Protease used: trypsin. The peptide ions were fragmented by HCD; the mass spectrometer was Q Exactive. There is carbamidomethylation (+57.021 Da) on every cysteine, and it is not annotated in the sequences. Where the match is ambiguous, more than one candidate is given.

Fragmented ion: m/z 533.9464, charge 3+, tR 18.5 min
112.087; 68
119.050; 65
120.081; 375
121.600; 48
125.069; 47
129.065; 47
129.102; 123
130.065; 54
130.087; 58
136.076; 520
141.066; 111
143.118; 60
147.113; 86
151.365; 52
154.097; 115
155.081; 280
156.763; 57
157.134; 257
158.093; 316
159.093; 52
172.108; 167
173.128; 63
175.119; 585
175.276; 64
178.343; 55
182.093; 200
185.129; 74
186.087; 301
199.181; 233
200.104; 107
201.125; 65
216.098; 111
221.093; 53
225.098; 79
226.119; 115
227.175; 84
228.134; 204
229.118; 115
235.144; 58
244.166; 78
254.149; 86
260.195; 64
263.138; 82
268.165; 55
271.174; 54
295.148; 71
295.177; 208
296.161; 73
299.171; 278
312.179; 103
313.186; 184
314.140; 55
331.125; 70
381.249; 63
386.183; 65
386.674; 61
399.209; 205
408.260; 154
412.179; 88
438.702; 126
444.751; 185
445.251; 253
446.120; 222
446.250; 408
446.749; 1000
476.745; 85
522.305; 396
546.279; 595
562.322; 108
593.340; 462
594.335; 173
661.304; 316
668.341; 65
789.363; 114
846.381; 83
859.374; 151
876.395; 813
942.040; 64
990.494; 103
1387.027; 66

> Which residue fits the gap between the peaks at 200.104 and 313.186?
Here the gap is 113.082, a match for leucine or isoleucine (L/I) with its residue mass of 113.084.

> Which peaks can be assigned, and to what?
112.087 is imm R-NH3 | 120.081 is imm F | 157.134 is int AL-CO | 158.093 is y(1)-NH3 | 172.108 is a(2) | 173.128 is int IS-CO | 175.119 is y(1) | 182.093 is b(2)-H2O | 185.129 is int AL | 186.087 is int NA | 199.181 is int LI-CO | 200.104 is b(2) | 201.125 is int IS | 216.098 is int SQ | 225.098 is int SH | 227.175 is int LI | 228.134 is int IN | 295.148 is y(2)-NH3 | 295.177 is b(3)-H2O | 296.161 is b(3)-NH3 | 299.171 is int INA | 312.179 is y(2) | 313.186 is b(3) | 331.125 is int SQD | 386.183 is y(6)-H2O^2+ | 386.674 is y(6)-NH3^2+ | 399.209 is y(3) | 408.260 is b(4)-H2O | 438.702 is y(7)^2+ | 522.305 is b(5)-H2O | 546.279 is y(4) | 593.340 is b(6)-H2O | 661.304 is y(5) | 789.363 is y(6) | 859.374 is y(7)-NH3 | 876.395 is y(7)

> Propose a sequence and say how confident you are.
QALINAISQDFSHR
Confidence in the match: secure
Competing matches: none close

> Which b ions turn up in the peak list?
b2 and b3.